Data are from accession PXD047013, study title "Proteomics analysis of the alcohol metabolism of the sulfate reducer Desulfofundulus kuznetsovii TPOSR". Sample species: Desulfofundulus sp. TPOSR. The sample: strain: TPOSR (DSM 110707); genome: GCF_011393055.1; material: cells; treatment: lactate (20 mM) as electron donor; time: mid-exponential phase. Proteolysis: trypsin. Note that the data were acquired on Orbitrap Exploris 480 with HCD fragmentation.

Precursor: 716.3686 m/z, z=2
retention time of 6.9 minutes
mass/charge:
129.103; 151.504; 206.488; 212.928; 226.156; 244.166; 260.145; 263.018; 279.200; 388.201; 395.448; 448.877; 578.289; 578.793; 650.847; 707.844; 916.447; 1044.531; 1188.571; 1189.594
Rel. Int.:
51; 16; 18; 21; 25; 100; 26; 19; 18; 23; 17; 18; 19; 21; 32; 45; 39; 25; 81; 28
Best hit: MKQKENNSVEPK
Assignment confidence: 0.90
Mass error: +2.7 ppm
Backbone bonds with an ion: 5 of 11
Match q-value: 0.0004
Neutral mass: 1430.723 Da
Peak identities: 129.103 [y1-H2O], 226.156 [y2-H2O], 244.166 [y2], 260.145 [b2], 388.201 [b3], 578.289 [y10-NH3++], 578.793 [y10-NH3++ 13C], 650.847 [y11++], 707.844 [parent-NH3++], 916.447 [y8], 1044.531 [y9], 1188.571 [b10]